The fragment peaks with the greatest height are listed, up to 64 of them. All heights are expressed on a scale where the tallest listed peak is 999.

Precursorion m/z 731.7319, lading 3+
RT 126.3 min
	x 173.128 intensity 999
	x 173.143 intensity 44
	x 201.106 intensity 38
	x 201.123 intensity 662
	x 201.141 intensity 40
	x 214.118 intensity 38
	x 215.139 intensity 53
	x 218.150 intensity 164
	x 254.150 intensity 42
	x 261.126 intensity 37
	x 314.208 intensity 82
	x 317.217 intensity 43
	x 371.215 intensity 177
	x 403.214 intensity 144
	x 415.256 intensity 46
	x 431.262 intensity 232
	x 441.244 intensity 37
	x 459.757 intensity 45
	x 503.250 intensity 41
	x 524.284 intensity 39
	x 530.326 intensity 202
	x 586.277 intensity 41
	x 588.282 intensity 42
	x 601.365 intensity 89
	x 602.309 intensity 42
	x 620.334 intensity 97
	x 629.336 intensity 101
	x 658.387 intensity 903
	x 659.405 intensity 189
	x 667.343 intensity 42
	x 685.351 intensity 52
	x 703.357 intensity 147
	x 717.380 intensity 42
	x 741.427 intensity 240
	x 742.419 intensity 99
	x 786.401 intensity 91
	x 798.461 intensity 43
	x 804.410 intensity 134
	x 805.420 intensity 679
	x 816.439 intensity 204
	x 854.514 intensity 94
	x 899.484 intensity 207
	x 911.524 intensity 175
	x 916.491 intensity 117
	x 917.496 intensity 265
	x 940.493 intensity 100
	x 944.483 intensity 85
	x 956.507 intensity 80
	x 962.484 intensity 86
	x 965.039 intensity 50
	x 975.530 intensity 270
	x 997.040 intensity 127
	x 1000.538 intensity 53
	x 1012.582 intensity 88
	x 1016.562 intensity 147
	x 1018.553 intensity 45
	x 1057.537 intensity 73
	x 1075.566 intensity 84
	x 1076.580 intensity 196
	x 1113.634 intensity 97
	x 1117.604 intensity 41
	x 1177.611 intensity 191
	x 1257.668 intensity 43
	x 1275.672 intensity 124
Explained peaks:
m/z 218.150: y2 +AK
m/z 317.217: y3 +V
m/z 431.262: y4 +N
m/z 530.326: y5 +V
m/z 601.365: y6 +A
m/z 658.387: y7 +G
m/z 805.420: y8 +M(ox)
m/z 403.214: y8^2
m/z 459.757: y9^2 +L
m/z 975.530: y10 +G
m/z 1076.580: y11 +T
m/z 1177.611: y12 +T
m/z 940.493: y19^2
m/z 997.040: y20^2 +L
m/z 201.123: b2 +TV
m/z 314.208: b3 +L
m/z 415.256: b4 +T
m/z 816.439: b8
m/z 917.496: b9 +T
m/z 1016.562: b10 +V
m/z 1117.604: b11 +T
m/z 1275.672: b13 +TG
m/z 741.427: y8-CH4SO
m/z 371.215: y8-CH4SO^2
m/z 854.514: y9-CH4SO
m/z 911.524: y10-CH4SO
m/z 1012.582: y11-CH4SO
m/z 965.039: y20-CH4SO^2
m/z 899.484: b9-H2O
m/z 1257.668: b13-H2O
m/z 629.336: b13-H2O^2
m/z 173.128: a2
m/z 214.118: VN internal
m/z 215.139: LT internal
m/z 261.126: LM(ox) internal
Best candidate: TVLTGTKDTVTTGLM(ox)GAVNVAK [99%]
Modifications: oxidation on M15
Cleavages seen: 16 of 21
Protein match: Perilipin-4 (PLIN4, Q96Q06)
Location: 691-712

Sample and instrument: Origin (species): Homo sapiens. Conditions of this sample: material: omental adipose tissue; method: label-free, Q Exactive. The digest was prepared with trypsin. Fragment ions were generated by HCD.